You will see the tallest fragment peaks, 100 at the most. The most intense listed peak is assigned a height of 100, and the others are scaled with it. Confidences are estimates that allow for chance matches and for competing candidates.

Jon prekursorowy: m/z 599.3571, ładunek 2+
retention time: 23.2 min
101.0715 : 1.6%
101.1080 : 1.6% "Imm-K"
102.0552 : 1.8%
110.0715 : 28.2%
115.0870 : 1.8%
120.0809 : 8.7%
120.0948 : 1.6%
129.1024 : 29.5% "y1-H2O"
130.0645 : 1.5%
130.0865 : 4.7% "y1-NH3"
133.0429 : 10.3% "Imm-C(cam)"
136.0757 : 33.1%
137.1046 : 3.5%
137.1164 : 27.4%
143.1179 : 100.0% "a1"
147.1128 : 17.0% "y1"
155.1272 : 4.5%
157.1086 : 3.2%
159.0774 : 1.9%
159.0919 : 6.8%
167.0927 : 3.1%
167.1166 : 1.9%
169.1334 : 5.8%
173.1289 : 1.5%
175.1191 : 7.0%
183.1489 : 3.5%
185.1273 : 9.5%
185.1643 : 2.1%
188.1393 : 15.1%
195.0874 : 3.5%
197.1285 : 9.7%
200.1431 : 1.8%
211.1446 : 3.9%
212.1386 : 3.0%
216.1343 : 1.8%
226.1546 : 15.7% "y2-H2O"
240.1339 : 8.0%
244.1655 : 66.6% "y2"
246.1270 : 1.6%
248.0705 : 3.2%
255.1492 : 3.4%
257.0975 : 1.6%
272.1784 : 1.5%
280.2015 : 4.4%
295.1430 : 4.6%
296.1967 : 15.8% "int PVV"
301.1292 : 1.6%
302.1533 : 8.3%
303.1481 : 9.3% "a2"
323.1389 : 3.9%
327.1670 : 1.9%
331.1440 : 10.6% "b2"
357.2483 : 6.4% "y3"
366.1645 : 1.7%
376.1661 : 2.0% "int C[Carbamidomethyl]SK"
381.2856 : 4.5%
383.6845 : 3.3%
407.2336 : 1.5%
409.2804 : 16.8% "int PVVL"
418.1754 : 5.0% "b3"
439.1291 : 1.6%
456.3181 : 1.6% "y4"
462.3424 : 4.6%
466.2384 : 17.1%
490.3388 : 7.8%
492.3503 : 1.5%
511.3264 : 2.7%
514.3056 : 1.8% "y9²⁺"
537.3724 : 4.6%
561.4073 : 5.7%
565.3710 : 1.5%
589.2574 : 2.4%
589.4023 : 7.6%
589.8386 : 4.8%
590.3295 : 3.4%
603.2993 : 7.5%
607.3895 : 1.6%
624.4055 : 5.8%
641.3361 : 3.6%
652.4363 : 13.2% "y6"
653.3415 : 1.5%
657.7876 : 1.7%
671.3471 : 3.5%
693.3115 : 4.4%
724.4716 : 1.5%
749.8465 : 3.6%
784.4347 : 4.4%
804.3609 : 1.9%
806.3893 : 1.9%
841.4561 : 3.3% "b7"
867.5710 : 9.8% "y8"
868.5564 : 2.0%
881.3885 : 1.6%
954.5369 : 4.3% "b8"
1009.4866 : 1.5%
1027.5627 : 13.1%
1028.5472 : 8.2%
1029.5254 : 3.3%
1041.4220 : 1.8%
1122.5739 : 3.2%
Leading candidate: [Carbamidomethyl]-IC[Carbamidomethyl]SKPVVLPK
Est. probability: 90%
Could also be: none
Molecular formula: C54H96N14O14S; Monoisotopic mass: 1196.6951 Da; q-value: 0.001; Organism: Homo sapiens; Observed mass: 1196.700 Da; Order not fixed by the main ion series: P5-V6

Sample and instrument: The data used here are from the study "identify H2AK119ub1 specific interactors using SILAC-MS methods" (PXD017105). Species of origin: Homo sapiens. Sample details: strain: HEK293T; material: nuclear extract pull-down; extract: mononucleosome pull-down, in-gel digest; bait: H2AK119ub1 mononucleosome and unmodified H2A mononucleosome mixed. The digesting enzyme was trypsin. Run on Q Exactive, fragmented with HCD.